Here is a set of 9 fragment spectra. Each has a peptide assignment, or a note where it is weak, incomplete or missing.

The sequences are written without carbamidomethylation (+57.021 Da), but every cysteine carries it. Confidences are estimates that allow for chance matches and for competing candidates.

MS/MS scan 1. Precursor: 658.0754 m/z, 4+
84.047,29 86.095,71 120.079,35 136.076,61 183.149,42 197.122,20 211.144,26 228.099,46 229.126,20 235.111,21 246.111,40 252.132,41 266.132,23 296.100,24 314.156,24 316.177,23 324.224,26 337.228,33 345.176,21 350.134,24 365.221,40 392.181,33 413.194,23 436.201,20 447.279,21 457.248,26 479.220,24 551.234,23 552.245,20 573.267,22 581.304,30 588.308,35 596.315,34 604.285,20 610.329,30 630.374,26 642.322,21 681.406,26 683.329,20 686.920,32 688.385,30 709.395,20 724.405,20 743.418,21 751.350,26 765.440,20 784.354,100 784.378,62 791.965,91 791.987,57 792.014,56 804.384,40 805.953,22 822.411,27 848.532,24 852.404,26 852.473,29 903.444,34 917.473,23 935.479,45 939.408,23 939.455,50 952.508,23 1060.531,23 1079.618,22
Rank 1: no reliable match

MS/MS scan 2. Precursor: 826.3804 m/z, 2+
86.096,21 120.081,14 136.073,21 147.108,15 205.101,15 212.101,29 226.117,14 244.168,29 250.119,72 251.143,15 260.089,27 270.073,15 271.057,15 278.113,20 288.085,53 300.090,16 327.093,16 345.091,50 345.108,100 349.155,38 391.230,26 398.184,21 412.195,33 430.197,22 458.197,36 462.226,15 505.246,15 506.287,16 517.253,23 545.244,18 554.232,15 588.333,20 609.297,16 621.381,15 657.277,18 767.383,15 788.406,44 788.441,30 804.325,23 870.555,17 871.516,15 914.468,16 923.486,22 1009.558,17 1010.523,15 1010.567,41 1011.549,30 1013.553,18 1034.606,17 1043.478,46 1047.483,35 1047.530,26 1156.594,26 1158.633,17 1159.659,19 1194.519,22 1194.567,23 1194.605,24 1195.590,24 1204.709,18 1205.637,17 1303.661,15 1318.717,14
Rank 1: unknown

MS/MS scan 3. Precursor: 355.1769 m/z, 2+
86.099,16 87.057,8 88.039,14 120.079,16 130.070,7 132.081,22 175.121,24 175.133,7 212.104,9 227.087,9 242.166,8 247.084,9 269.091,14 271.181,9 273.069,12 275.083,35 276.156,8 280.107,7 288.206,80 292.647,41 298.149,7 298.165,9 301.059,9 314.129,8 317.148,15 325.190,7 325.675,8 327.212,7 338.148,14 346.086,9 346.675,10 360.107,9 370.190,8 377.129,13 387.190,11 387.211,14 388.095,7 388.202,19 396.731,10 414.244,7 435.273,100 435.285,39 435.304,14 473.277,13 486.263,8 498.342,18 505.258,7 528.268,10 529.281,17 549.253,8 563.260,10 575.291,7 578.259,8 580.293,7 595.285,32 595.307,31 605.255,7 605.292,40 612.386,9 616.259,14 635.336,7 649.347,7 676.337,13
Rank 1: none found

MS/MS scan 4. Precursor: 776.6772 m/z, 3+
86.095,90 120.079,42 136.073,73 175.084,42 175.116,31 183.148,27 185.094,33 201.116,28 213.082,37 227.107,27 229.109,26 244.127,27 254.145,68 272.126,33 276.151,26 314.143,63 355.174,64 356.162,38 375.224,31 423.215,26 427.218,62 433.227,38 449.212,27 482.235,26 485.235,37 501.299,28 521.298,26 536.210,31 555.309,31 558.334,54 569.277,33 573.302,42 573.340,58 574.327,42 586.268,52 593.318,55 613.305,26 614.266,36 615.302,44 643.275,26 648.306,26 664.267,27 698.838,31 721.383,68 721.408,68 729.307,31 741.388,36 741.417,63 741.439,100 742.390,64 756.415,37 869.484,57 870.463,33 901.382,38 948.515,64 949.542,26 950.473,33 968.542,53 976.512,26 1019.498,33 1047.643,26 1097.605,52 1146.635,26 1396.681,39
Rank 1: no confident match

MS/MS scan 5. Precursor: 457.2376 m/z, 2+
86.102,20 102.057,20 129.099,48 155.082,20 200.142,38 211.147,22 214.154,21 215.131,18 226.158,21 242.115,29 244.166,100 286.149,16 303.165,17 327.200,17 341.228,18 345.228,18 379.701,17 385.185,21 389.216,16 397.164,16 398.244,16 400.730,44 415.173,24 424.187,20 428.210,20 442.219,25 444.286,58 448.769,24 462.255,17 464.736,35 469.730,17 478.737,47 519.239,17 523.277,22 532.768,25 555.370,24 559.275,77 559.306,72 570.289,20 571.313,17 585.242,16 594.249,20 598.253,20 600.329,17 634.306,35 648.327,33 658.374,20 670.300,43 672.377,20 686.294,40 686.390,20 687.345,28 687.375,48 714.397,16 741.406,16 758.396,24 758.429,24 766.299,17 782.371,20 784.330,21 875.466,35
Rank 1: unidentified

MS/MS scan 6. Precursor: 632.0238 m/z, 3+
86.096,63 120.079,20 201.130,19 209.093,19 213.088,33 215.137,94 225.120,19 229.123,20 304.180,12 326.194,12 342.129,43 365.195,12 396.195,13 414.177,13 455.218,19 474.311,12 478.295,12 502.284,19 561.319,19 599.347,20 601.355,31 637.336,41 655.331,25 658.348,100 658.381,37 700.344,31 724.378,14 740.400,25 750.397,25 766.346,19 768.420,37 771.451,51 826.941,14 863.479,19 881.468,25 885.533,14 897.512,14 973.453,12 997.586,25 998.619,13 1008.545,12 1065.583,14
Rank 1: EIPDEISILLLGVAHFK [0.55]
Marked peaks: immonium L/I (86.10); immonium F (120.08); a2 (215.14); b2-H2O (225.12); int PDE (342.13); int GVAH (365.20); b4 (455.22); y4 (502.28); y5 (601.36); int PDEISI (655.33); y7 (771.45)

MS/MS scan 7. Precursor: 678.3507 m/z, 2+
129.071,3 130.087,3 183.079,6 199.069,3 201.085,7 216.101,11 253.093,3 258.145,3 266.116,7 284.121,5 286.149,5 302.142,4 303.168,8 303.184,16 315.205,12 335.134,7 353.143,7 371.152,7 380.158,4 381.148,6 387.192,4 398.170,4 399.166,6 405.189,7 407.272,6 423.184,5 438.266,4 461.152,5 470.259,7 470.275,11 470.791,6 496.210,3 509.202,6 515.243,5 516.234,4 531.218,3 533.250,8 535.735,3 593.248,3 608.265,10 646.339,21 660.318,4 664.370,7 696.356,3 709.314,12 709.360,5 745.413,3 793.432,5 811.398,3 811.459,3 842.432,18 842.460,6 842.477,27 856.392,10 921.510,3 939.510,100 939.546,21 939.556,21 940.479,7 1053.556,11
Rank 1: EATNPPVIQEEK via the M+1 peak [0.90]
Modifications: none
Cleavages seen: 7 of 11
Marked peaks: y1-NH3 (130.09); b2-H2O (183.08); b2 (201.09); y2-H2O (258.15); b3-H2O (284.12); y3-H2O (387.19); b4-H2O (398.17); y8++ (470.26); b5-NH3 (496.21); y4-H2O (515.24); y4-NH3 (516.23); y4 (533.25); b6-NH3 (593.25); y5 (646.34); int PPVIQE (664.37); int PVIQEE (696.36); b7 (709.36); y6 (745.41); y7 (842.46); y8-H2O (921.51); y8 (939.51); y9 (1053.56)

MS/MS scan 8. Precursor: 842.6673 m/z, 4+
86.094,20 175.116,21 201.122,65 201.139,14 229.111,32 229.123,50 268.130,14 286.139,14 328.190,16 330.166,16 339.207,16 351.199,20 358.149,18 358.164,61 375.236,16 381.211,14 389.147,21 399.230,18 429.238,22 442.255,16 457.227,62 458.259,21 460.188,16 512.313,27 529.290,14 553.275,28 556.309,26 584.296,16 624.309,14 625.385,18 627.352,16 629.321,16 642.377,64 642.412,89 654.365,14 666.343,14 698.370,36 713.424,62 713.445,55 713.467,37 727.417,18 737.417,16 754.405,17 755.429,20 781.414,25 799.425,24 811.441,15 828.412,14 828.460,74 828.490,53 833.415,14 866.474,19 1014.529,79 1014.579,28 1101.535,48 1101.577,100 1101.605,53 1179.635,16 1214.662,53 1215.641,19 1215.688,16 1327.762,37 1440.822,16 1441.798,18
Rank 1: GDLIILDHDTGEQVMNSGWANGINERTKQR [0.55]
Marked peaks: immonium L/I (86.09); y1 (175.12); b3-H2O (268.13); b3 (286.14); b4-H2O (381.21); b4 (399.23); b5 (512.31); b6 (625.39); y29++++ (828.41); y9 (1101.61); y10 (1215.64)

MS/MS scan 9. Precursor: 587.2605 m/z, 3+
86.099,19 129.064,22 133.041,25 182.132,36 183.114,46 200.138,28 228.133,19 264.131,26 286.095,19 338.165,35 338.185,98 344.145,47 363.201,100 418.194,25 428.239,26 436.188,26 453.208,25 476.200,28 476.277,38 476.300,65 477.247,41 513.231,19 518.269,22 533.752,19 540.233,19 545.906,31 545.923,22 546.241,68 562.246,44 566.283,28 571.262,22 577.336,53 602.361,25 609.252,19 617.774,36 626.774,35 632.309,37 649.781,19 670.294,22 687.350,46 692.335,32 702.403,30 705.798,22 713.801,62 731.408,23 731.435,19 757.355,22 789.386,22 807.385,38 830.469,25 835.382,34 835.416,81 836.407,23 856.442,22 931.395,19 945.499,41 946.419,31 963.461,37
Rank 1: unknown

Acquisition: The material is from Homo sapiens. Deep one-shot shotgun proteome profiling of an adult human dermal fibroblast cell line using a two-meter monolithic silica C18 capillary column without prefractionation. Triplicate measurements were merged to build a customised protein database for a project on iPS cells. Digestion: trypsin. Instrument | TripleTOF 5600.